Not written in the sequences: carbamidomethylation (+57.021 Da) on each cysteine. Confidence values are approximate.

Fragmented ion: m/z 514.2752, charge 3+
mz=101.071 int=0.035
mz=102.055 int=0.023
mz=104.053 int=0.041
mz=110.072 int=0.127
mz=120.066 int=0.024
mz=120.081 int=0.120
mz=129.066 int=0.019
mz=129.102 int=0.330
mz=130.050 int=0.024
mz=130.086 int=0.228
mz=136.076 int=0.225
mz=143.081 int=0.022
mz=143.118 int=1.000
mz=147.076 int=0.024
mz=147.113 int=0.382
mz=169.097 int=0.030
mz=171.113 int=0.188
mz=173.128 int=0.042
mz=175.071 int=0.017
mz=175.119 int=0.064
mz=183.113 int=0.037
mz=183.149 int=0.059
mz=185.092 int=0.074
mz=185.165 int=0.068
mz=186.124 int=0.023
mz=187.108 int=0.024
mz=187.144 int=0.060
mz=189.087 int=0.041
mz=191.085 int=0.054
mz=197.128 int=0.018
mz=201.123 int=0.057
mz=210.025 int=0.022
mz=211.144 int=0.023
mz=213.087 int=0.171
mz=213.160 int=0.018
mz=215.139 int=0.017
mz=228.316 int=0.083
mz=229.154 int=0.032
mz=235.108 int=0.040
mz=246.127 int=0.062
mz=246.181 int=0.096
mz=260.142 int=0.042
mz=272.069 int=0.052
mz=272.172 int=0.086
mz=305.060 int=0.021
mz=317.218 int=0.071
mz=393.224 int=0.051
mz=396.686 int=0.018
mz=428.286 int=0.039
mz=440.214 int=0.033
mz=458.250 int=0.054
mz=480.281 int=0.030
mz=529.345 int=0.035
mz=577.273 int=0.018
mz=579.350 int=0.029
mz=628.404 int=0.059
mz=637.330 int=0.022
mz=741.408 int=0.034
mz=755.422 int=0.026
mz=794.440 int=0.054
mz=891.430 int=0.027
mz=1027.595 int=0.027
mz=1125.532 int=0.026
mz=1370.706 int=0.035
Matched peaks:
  147.11 y1 +K
  246.18 y2 +V
  317.22 y3 +A
  480.28 y4 +Y
  579.35 y5 +V
  794.44 y7 +SQ
  637.33 y11++
  1370.71 y12 +P
  171.11 b2 +GL
  129.10 y1-H2O
  130.09 y1-NH3
  229.15 y2-NH3
  143.12 a2
  183.15 LP-CO internal
  185.09 PD-CO internal
  211.14 LP internal
  213.09 PD internal
  235.11 YA internal
  440.21 PDLN internal
  577.27 PDLNH internal
  101.07 immonium Q
  110.07 immonium H
  136.08 immonium Y
Suggested sequence: GLPDLNHSQVYAVK (prob. 99%)
Modified residues: none
Elemental formula: C69H109N19O21
Mass error: -0.5 ppm
Bond coverage: 8 of 13
Protein match: Regulator of nonsense transcripts 1 (Upf1, Q9EPU0)
Residues: 473-486
Protein's organism: Mus musculus
Specificity: one end was not made by the enzyme
Stretches of unproven order: G1-L2, D4-H7, S8-Q9

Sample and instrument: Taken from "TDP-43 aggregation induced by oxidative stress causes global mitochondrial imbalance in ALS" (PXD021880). Sample organism: Mus musculus. The sample was digested using trypsin. Recorded on Q Exactive HF. Fragment m/z values are singly charged equivalents where a charge could be assigned, and as recorded otherwise.